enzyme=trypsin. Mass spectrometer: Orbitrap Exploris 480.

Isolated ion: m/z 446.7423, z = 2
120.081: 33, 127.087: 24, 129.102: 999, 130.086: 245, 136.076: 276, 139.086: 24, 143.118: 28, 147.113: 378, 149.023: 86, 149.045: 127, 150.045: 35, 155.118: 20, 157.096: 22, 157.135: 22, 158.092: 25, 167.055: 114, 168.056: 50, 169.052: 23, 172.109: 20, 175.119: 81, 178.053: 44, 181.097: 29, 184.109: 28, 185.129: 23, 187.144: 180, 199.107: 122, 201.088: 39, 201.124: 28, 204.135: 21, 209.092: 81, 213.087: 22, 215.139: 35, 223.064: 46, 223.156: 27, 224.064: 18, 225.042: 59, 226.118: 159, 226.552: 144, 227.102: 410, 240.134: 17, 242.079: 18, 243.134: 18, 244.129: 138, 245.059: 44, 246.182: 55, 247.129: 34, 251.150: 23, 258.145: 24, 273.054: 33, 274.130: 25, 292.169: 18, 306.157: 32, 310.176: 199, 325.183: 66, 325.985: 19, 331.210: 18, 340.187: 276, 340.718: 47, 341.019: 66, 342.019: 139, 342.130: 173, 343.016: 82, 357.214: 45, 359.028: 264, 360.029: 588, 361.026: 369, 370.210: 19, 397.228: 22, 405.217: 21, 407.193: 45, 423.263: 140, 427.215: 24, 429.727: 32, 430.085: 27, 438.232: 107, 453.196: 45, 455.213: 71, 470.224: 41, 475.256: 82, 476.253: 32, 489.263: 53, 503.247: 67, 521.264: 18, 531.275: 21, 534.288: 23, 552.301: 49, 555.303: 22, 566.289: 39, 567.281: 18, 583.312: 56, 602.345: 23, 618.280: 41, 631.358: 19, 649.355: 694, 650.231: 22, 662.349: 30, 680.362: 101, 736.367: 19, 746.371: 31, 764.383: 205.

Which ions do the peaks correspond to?
y1 (147.113) | y2 (310.176) | y3 (423.263) | y4 (552.301) | y5 (649.355) | y5^2 (325.183) | y6 (764.383) | b2 (244.129) | b4 (470.224) | b5 (583.312) | b6 (746.371) | y1-H2O (129.102) | y1-NH3 (130.086) | y4-H2O (534.288) | b2-H2O (226.118) | b2-NH3 (227.102) | b4-NH3 (453.196) | parent-NH3^2 (438.232) | int. PEL (340.187) | int. DPE (342.130) | int. DPEL (455.213) | int. PELY (503.247) | imm Y (136.076)

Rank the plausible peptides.
* KDPELYK: high, 99%

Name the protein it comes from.
Small ribosomal subunit protein uS15 (rpsO, A0ABX5QSQ4), residues 68 to 74.

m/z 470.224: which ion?
m/z 470.224: b4, the first 4 residues (KDPE), charge 1+.